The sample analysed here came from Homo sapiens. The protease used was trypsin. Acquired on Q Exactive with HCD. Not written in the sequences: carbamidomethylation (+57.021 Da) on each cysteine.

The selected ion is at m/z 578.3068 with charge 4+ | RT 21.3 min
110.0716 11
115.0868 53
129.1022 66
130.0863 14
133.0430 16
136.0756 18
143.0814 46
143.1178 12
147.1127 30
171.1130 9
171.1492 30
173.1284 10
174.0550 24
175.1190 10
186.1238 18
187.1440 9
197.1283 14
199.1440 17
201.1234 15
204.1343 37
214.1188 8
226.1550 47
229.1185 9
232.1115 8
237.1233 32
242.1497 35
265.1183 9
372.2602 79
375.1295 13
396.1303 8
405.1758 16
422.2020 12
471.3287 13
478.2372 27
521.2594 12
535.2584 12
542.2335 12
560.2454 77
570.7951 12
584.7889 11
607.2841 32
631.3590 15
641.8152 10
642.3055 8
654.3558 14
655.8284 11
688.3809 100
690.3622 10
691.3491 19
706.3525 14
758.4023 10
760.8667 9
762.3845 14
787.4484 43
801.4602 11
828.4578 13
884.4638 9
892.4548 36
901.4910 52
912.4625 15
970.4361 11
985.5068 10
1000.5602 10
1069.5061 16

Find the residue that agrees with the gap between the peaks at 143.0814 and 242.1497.
Gap 99.0683: valine (V), residue mass 99.0684.

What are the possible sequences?
* AAVVESHKLGGTCVNVGCVPKK 0.99

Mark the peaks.
H immonium 110.07, a2 115.09, y1-H2O 129.10, y1-NH3 130.09, C(cam) immonium 133.04, b2 143.08, AV-CO internal 143.12, y1 147.11, AV internal 171.11, VV-CO internal 171.15, VN-CO internal 186.12, VP internal 197.13, VV internal 199.14, VE-CO internal 201.12, VN internal 214.12, PK internal 226.16, VE internal 229.12, b3 242.15, y3 372.26, y4 471.33, y5 631.36, b13^2 655.83, y6 688.38, y19^3 690.36, b15^2 762.38, y7 787.45, y8-NH3 884.46, y8 901.49, y17-NH3^2 912.46, y18^2 985.51, y9 1000.56

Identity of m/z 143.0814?
The ion observed at m/z 143.0814 is b2. It represents the first 2 residues (AA), charge 1+.

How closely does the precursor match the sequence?
A theoretical m/z of 578.3069 puts the error at -0.1 ppm.

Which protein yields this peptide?
Glutathione reductase, mitochondrial (GSR, P00390), residues 90 to 111.